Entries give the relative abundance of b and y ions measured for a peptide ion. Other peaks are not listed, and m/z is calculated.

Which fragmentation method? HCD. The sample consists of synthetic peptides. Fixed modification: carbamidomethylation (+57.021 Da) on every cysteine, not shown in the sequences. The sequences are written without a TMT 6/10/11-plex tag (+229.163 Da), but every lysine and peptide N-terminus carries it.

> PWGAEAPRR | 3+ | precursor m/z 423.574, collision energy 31
175.119 43 y1
214.640 11 y3++
250.159 100 y4++
314.680 4 y5++
331.220 1 y2
350.198 2 y6++
378.709 6 y7++
428.273 16 y3
471.749 6 y8++
499.310 9 y4
513.302 9 b2
547.801 14 b8++
570.324 53 b3
628.353 4 y5
641.361 37 b4
699.390 2 y6
756.411 7 y7
770.403 48 b5
841.441 6 b6
942.490 5 y8

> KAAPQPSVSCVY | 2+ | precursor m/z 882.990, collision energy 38
182.081 6 y1
281.150 8 y2
441.180 2 y3
526.337 9 b6++
569.853 100 b7++
587.428 36 b1
619.387 27 b8++
658.465 34 b2
662.903 22 b9++
729.502 55 b3
742.918 3 b10++
811.365 3 y7
826.555 3 b4
954.614 42 b5
1138.698 6 b7
1237.767 3 b8
1324.799 2 b9

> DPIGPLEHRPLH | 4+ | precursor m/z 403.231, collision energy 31
156.077 35 y1
269.161 3 y2
330.190 9 y5++
333.523 13 y8+++
345.197 74 b1
352.530 2 y9+++
366.214 8 y3
394.712 8 y6++
442.250 100 b2
451.254 16 y7++
499.780 21 y8++
522.315 15 y4
528.291 45 y9++
555.334 7 b3
612.355 7 b4
659.374 29 y5
788.416 23 y6
901.500 17 y7

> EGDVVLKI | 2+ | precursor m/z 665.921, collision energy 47
359.213 14 b1
416.234 6 b2
489.360 19 y2
531.261 100 b3
602.444 10 y3
630.330 34 b4
701.512 3 y4
729.398 22 b5
800.581 3 y5
842.482 6 b6
972.629 1 y7

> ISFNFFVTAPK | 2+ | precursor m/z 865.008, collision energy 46
343.254 59 b1
376.276 39 y1
430.286 50 b2
473.328 100 y2
544.366 14 y3
577.355 24 b3
645.413 8 y4
691.398 76 b4
744.482 4 y5
838.466 38 b5
891.550 2 y6
985.534 21 b6
1084.603 5 b7
1185.651 2 b8

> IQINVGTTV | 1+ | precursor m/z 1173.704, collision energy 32
343.254 38 b1
471.313 91 b2
476.271 1 y5
584.397 49 b3
590.314 1 y6
698.440 100 b4
797.508 54 b5
831.457 1 y8
854.530 22 b6
955.577 18 b7
1056.625 9 b8

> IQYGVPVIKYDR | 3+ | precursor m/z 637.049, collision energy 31
175.119 59 y1
290.146 2 y2
343.254 20 b1
405.737 2 y4++
453.209 3 y3
462.279 4 y5++
471.313 16 b2
560.340 41 y7++
609.874 3 y8++
634.376 7 b3
638.385 8 y9++
691.398 32 b4
719.916 12 y10++
728.968 9 b9++
783.946 33 y11++
790.466 39 b5
810.500 7 b10++
868.013 100 b11++
923.551 6 y5
986.587 5 b7
1022.620 3 y6
1119.672 29 y7
1275.762 4 y9
1438.826 3 y10

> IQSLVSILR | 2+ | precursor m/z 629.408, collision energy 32
175.119 100 y1
288.203 6 y2
343.254 67 b1
401.287 4 y3
471.313 27 b2
488.319 11 y4
558.345 15 b3
587.388 12 y5
671.429 33 b4
700.472 10 y6
770.497 38 b5
787.504 30 y7
857.529 51 b6
915.562 81 y8
970.613 30 b7
1083.698 41 b8

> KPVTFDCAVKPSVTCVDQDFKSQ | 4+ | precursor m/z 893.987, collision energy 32
147.076 8 y1
234.108 17 y2
294.218 31 b1++
342.744 1 b2++
369.721 3 y4++
392.278 23 b3++
427.234 2 y5++
442.802 26 b4++
491.264 7 y6++
516.336 19 b5++
548.777 4 y7++
573.850 93 b6++
587.428 34 b1
591.366 40 y3
598.311 2 y8++
612.034 100 b10+++
653.865 28 b7++
673.395 24 b12+++
678.327 2 y9++
689.384 39 b8++
706.418 36 b13+++
728.851 2 y10++
738.435 64 y4
738.918 27 b9++
740.101 33 b14+++
783.549 4 b3
793.444 36 b15+++
826.467 27 b16+++
853.462 53 y5
864.809 62 b17+++
884.597 3 b4
907.495 12 b18+++
917.547 71 b10++
945.838 27 b19+++
981.520 30 y6
994.861 3 b20+++
1009.589 6 b12++
1049.056 11 y14++
1059.123 12 b13++
1096.547 39 y7
1098.590 9 y15++
1109.647 10 b14++
1113.947 5 b21+++
1134.109 2 y16++
1146.692 6 b6
1189.663 7 b15++
1195.616 9 y8
1214.124 13 y17++
1239.197 5 b16++
1271.638 5 y18++
1296.710 8 b17++
1345.172 2 y19++
1355.646 5 y9
1377.760 1 b8
1395.696 2 y20++
1418.253 2 b19++
1456.694 6 y10
1476.828 3 b9
1739.847 2 y13

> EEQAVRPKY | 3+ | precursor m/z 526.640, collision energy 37
182.081 4 y1
318.700 6 y3++
359.213 14 b1
396.750 3 y4++
446.284 3 y5++
471.764 26 b6++
481.803 4 y6++
488.255 27 b2
520.290 1 b7++
539.339 14 y2
545.832 26 y7++
610.353 24 y8++
616.314 46 b3
636.392 100 y3
687.351 62 b4
786.419 19 b5
792.493 1 y4
942.521 2 b6
962.598 1 y6
1090.657 1 y7

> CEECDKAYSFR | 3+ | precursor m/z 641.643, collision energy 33
175.119 44 y1
322.187 5 y2
390.201 10 b1
409.219 6 y3
500.793 100 y6++
519.243 14 b2
558.306 5 y7++
572.283 5 y4
638.321 22 y8++
640.804 33 b6++
643.320 7 y5
648.286 13 b3
676.323 38 b7++
702.843 15 y9++
757.855 29 b8++
767.364 13 y10++
801.371 26 b9++
808.317 2 b4
874.905 27 b10++
923.344 34 b5
1000.578 2 y6

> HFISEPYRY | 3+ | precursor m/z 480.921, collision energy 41
182.081 3 y1
184.118 6 b1++
257.652 2 b2++
299.653 2 y4++
338.182 8 y2
367.229 100 b1
501.246 10 y3
514.298 42 b2
598.298 38 y4
627.382 3 b3
714.414 2 b4
727.341 3 y5
814.373 23 y6
927.457 2 y7

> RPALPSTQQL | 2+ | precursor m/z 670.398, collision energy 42
132.102 32 y1
260.160 16 y2
382.753 52 b5++
386.271 100 b1
426.269 50 b6++
476.793 39 b7++
483.324 5 b2
540.822 70 b8++
554.361 32 b3
604.851 17 b9++
667.445 61 b4
673.352 13 y6
851.530 20 b6
952.578 30 b7
1080.636 20 b8

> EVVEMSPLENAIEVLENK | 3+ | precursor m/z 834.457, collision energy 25
376.276 58 y1
490.319 79 y2
537.324 8 y7++
557.350 8 b3
619.361 100 y3
732.445 82 y4
817.433 37 b5
831.514 37 y5
904.465 74 b6
960.556 66 y6
1073.640 26 y7
1114.602 16 b8
1243.644 16 b9
1258.720 8 y9
1357.687 8 b10
1428.724 13 b11